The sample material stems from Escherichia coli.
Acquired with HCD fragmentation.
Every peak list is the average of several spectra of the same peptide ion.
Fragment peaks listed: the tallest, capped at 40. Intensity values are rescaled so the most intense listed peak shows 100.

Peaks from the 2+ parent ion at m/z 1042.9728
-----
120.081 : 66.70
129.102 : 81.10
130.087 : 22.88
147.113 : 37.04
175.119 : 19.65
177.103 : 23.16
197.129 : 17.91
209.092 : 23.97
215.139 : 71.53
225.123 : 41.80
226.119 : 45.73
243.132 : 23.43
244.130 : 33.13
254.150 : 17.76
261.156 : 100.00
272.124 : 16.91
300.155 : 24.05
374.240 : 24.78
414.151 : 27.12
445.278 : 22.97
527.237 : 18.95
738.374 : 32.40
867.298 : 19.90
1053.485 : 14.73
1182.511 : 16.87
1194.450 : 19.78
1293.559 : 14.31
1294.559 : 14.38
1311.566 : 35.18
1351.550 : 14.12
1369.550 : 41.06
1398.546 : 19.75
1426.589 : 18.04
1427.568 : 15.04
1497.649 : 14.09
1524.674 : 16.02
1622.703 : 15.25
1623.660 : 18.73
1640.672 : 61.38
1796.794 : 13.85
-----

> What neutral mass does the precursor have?
2083.931 Da, obtained as 2 × (m/z − 1.00728).

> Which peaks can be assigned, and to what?
y1 = 147.113; y2 = 261.156; y3 = 374.240; y4 = 445.278; y10 = 1053.485; y10 2+ = 527.237; y11 = 1182.511; y12 = 1311.566; y14 = 1524.674; b2 = 243.132; b3 = 300.155; b12 = 1369.550; b13 = 1426.589; b15 = 1640.672; y1-H2O = 129.102; y1-NH3 = 130.087; y2-NH3 = 244.130; y12-H2O = 1293.559; y12-NH3 = 1294.559; b2-H2O = 225.123; b12-H2O = 1351.550; b15-NH3 = 1623.660; a2 = 215.139; int GVD = 272.124; immonium F = 120.081

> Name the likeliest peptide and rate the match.
1) ELGFNNVEEAEDGVDALNK with a sodium ion in place of a proton (+21.982 Da); the site is not settled	99%

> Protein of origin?
Chemotaxis protein CheY (cheY, P0AE67), residues 27 to 45.

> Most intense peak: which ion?
That peak, m/z 261.156, is y2: the last 2 residues (NK), charge 1+.